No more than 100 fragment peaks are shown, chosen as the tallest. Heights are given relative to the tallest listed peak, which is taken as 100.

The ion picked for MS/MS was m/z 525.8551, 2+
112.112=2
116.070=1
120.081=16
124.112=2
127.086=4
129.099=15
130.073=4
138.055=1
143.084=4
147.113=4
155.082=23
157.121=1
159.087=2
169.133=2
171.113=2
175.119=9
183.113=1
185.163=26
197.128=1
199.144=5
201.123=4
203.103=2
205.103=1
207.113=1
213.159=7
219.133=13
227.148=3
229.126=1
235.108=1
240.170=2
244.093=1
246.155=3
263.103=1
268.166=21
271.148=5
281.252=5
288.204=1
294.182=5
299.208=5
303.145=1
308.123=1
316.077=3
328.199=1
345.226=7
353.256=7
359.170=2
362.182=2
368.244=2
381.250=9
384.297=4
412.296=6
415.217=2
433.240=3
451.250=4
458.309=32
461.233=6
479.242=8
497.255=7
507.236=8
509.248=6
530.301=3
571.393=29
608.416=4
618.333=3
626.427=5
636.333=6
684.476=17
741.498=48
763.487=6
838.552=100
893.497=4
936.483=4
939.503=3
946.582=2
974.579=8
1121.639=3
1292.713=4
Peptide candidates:
#1 LVPGLILVAR [possible, 50%]
#2 LVPGLIIVAR [possible, 50%]
Measured neutral mass: 1049.696 Da
Explained peaks (first sequence):
- 838.552: y8+
- 741.498: y7+
- 458.309: y4+
- 571.393: y5+
- 185.163: a2+
- 155.082: PG internal
- 268.166: PGL internal
- 684.476: y6+
- 381.250: PGLI internal
- 175.119: y1+
- 213.159: b2+
- 345.226: y3+
- 127.086: PG-CO internal
- 246.155: y2+
- 169.133: VP-CO internal
- 171.113: GL internal
- 197.128: VP internal
- 328.199: y3-NH3+
- 229.126: y2-NH3+

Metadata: The proteins underwent trypsin digestion.